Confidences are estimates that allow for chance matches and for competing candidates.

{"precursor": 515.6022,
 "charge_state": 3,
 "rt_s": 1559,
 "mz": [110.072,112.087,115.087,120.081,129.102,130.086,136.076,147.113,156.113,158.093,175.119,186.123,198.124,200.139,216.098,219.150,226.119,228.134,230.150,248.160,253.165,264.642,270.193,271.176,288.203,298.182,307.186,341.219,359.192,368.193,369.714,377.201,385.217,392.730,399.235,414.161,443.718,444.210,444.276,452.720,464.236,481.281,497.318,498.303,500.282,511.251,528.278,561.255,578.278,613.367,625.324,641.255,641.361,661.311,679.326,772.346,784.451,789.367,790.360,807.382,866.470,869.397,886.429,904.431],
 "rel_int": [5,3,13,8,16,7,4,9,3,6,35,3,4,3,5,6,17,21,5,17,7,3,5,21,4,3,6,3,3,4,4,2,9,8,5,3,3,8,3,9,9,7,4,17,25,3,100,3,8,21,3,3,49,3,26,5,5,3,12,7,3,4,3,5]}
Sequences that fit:
* LREEIPQTNSETK (prob. 99%)
Modifications: none | Chemical formula: C64H109N19O25 | Calculated monoisotopic mass: 1543.7842 Da | Precursor mass error: +0.4 ppm | Cleavages seen: 11 of 12 | Residues the ladder does not order: L1-R2
Marked peaks:
b4 528.278
b5 641.361
y6 679.326
a4 500.282
a5 613.367
y2 248.160
int(PQ) 226.119
y1-H2O 129.102
y7-NH3 790.360
y4 464.236
y1 147.113
y8^2+ 452.720
y8-NH3^2+ 444.210
y5 578.278
y1-NH3 130.086
y7 807.382
b2-NH3 253.165
y8 904.431
b3 399.235
b2 270.193
y2-H2O 230.150
int(TN) 216.098
int(PQ-CO) 198.124
b6^2+ 369.714
y6-H2O 661.311
y7-H2O 789.367
y3-H2O 359.192
y5-NH3 561.255
b7 866.470
y8-H2O^2+ 443.718
y8-H2O 886.429
b4-NH3 511.251
immonium R-NH3 112.087
b4^2+ 264.642
y3 377.201

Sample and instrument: Protein digestion was performed with trypsin. Instrument = Q Exactive; fragmentation = HCD.